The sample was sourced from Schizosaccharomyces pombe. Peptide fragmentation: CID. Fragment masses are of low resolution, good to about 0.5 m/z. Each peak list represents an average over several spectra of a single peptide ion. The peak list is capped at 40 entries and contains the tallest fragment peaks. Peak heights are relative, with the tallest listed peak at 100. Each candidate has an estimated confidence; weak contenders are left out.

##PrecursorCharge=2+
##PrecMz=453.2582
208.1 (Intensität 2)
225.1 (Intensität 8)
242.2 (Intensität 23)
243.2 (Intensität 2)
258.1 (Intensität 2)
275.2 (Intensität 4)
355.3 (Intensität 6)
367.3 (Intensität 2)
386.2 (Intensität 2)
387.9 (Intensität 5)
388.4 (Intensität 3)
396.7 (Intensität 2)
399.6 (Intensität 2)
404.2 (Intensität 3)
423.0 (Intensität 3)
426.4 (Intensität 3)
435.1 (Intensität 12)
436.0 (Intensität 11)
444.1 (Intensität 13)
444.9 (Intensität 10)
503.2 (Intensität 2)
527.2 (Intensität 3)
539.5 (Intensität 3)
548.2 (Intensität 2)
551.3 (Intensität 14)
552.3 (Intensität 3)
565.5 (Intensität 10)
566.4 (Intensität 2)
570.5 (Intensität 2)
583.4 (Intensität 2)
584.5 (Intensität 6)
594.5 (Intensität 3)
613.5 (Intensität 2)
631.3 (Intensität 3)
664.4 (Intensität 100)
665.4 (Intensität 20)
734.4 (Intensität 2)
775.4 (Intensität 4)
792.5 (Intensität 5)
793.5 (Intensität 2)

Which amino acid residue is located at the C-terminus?
Lysine [K].

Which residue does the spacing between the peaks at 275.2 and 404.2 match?
The distance between the peaks is 129.0, which fits the residue mass of glutamate (E), 129.0.

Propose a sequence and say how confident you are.
IQLFEQK
Confidence in the match: 99%

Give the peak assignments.
mz,ion
225.1,b2-NH3+
242.2,b2+
275.2,y2+
355.3,b3+
386.2,y3-H2O+
404.2,y3+
444.1,parent-H2O++
551.3,y4+
552.3,y4+ 13C
613.5,b5-H2O+
631.3,b5+
664.4,y5+
665.4,y5+ 13C
775.4,y6-NH3+
792.5,y6+
793.5,y6+ 13C

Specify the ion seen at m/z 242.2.
The identity of the m/z 242.2 peak is b2+: the first 2 residues (IQ), charge 1+.

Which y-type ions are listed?
y2, y3, y4, y5 and y6.